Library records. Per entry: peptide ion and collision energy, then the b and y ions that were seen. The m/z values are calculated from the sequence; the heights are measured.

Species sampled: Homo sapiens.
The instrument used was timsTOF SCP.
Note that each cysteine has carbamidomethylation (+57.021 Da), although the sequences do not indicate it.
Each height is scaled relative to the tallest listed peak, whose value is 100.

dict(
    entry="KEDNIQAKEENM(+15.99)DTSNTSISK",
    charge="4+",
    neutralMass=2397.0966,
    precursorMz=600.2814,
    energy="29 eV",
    data={368.6954: (94.5, "y7 2+"), 434.2609: (46.5, "y4"), 487.2147: (58.3, "b4"), 535.3086: (74.8, "y5"), 600.2988: (57.5, "b5"), 649.3515: (27.6, "y6"), 728.3574: (22.8, "b6"), 736.3835: (71.6, "y7"), 799.3945: (48.8, "b7"), 831.8674: (100.0, "b14 2+")}
)

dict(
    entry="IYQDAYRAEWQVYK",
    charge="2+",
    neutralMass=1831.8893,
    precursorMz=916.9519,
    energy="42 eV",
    data={310.1761: (31.6, "y2"), 405.2133: (80.3, "b3"), 409.2445: (80.3, "y3"), 537.3031: (100.0, "y4"), 723.3824: (23.1, "y5"), 1110.5215: (24.8, "b9")}
)

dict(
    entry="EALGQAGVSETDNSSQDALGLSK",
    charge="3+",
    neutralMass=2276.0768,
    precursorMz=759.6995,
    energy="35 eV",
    data={314.1711: (43.6, "b3"), 347.2289: (48.6, "y3"), 404.2504: (72.9, "y4"), 459.7482: (69.3, "y9 2+"), 499.2511: (69.3, "b5"), 503.2642: (66.4, "y10 2+"), 517.3344: (57.1, "y5"), 570.2882: (65.0, "b6"), 588.3715: (44.3, "y6"), 617.7991: (95.0, "y12 2+"), 627.3097: (45.7, "b7"), 668.3230: (50.7, "y13 2+"), 703.3985: (74.3, "y7"), 726.3781: (25.0, "b8"), 776.3603: (50.0, "y15 2+"), 813.4101: (40.0, "b9"), 825.8945: (89.3, "y16 2+"), 831.4570: (100.0, "y8"), 889.9238: (75.7, "y18 2+"), 918.4891: (70.0, "y9"), 942.4527: (47.9, "b10"), 1005.5211: (30.0, "y10"), 1119.5641: (45.0, "y11"), 1335.6387: (63.6, "y13")}
)

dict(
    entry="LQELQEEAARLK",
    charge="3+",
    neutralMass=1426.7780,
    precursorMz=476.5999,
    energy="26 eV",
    data={242.1499: (47.3, "b2"), 260.1969: (32.0, "y2"), 371.1925: (89.4, "b3"), 408.7323: (72.0, "y7 2+"), 472.7616: (15.3, "y8 2+"), 484.2766: (32.0, "b4"), 487.3351: (100.0, "y4"), 529.3036: (68.7, "y9 2+"), 558.3722: (62.0, "y5"), 593.8250: (96.0, "y10 2+"), 612.3351: (66.7, "b5"), 641.3435: (41.3, "b11 2+"), 687.4148: (58.0, "y6"), 741.3777: (55.3, "b6"), 816.4574: (42.0, "y7")}
)

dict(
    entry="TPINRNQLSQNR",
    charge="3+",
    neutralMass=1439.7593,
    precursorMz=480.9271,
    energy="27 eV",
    data={412.7223: (40.3, "b7 2+"), 417.2205: (41.9, "y3"), 504.2525: (40.3, "y4"), 565.2947: (83.3, "y9 2+"), 617.3365: (52.9, "y5"), 621.8367: (63.9, "y10 2+"), 670.3631: (100.0, "y11 2+")}
)

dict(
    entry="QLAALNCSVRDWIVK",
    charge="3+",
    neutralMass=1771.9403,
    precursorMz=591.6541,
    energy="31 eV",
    data={242.1499: (53.7, "b2"), 246.1812: (44.7, "y2"), 384.2242: (62.6, "b4"), 545.3446: (46.3, "y4"), 638.8270: (82.6, "y10 2+"), 695.3690: (50.5, "y11 2+"), 730.8876: (100.0, "y12 2+"), 764.3904: (40.0, "b13 2+"), 766.4061: (76.3, "y13 2+"), 813.9247: (27.4, "b14 2+"), 822.9481: (63.7, "y14 2+"), 915.5411: (46.9, "y7")}
)

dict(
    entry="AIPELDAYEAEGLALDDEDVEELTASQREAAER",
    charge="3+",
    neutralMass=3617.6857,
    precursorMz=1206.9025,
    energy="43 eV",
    data={524.3079: (10.1, "b5"), 710.3719: (88.9, "b7"), 1073.5150: (100.0, "b10"), 1124.0222: (89.9, "y20 2+"), 1202.5576: (32.3, "b11"), 1372.6631: (9.1, "b13")}
)

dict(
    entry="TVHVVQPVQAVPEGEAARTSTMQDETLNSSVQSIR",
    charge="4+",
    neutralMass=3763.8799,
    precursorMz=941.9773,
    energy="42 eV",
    data={252.1505: (6.2, "y4 2+"), 288.2030: (65.5, "y2"), 430.7531: (53.8, "b8 2+"), 437.2507: (40.0, "b4"), 494.7823: (100.0, "b9 2+"), 536.3191: (66.2, "b5"), 602.3621: (41.4, "y5"), 664.3777: (92.4, "b6"), 689.3940: (7.6, "y6"), 776.4261: (49.0, "y7"), 860.4988: (46.9, "b8"), 890.4690: (35.2, "y8"), 1304.1194: (63.4, "y24 2+")}
)

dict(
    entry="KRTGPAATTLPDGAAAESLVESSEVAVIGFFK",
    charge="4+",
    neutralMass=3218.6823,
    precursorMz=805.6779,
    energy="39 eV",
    data={294.1812: (22.2, "y2"), 391.2340: (47.0, "y7 2+"), 441.2496: (62.4, "y3"), 442.7511: (47.0, "b9 2+"), 498.2711: (56.8, "y4"), 499.2931: (75.6, "b10 2+"), 548.8055: (27.8, "y10 2+"), 611.3552: (28.6, "y5"), 611.3624: (34.6, "b6"), 633.8437: (47.0, "b13 2+"), 669.3622: (34.2, "b14 2+"), 682.3995: (3.8, "b7"), 704.8808: (40.6, "b15 2+"), 710.4236: (73.1, "y6"), 740.3994: (56.4, "b16 2+"), 781.4607: (69.7, "y7"), 783.4471: (28.2, "b8"), 804.9207: (57.7, "b17 2+"), 806.4351: (39.3, "y15 2+"), 848.4366: (91.5, "b18 2+"), 880.5291: (63.7, "y8"), 884.4949: (10.7, "b9"), 904.9787: (61.1, "b19 2+"), 941.9935: (38.9, "y18 2+"), 954.5129: (20.1, "b20 2+"), 997.5789: (44.9, "b10"), 1009.5717: (47.9, "y9"), 1019.0342: (100.0, "b21 2+"), 1062.5502: (46.6, "b22 2+"), 1096.6038: (23.1, "y10"), 1106.0662: (38.9, "b23 2+"), 1170.5875: (56.4, "b24 2+"), 1183.6357: (19.2, "y11"), 1220.1217: (38.9, "b25 2+"), 1269.6523: (18.4, "y25 2+"), 1411.7467: (10.3, "y13")}
)

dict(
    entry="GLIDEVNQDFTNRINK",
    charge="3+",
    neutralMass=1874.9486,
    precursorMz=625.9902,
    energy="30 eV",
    data={374.2398: (32.7, "y3"), 399.2238: (33.1, "b4"), 530.3409: (10.7, "y4"), 625.3178: (33.8, "y10 2+"), 627.3348: (26.7, "b6"), 674.8521: (40.2, "y11 2+"), 739.3734: (34.9, "y12 2+"), 745.4315: (34.2, "y6"), 796.8868: (71.2, "y13 2+"), 853.4288: (100.0, "y14 2+"), 892.4999: (26.0, "y7")}
)